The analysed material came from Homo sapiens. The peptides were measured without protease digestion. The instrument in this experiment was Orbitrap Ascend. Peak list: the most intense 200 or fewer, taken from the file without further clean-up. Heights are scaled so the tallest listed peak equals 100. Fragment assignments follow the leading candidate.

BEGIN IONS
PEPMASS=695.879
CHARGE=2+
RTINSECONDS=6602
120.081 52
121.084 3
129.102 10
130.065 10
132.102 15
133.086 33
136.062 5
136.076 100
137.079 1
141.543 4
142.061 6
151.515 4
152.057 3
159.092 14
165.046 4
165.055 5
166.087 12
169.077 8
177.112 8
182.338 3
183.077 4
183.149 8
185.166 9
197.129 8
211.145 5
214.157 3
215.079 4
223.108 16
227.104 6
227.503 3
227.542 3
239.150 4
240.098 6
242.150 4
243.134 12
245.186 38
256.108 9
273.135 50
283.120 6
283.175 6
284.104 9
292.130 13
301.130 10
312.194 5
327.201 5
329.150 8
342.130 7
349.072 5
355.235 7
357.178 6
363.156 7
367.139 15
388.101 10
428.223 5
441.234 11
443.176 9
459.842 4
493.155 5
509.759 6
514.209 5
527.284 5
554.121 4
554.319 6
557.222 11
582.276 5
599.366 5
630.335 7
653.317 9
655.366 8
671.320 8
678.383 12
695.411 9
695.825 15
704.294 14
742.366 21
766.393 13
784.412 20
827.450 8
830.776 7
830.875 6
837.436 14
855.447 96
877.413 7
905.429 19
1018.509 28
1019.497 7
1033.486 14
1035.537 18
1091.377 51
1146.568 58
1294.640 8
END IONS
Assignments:
m/z 132.102: y1
m/z 136.076: imm Y
m/z 137.079: imm Y isotope
m/z 183.149: a2
m/z 211.145: b2
m/z 245.186: y2
m/z 312.194: int(PIT)
m/z 355.235: y3-H2O
m/z 441.234: int(PITE)
m/z 554.319: b5
m/z 655.366: b6
m/z 766.393: b7-H2O
m/z 784.412: b7
m/z 827.450: a8
m/z 837.436: y7
m/z 855.447: b8
m/z 1018.509: b9
m/z 1146.568: b10
Top candidate: IPITETEAYQLL [0.99]
Modifications: none
Elemental formula: C64H103N13O21
Calculated monoisotopic mass: 1389.7391 Da
Explained intensity: 38%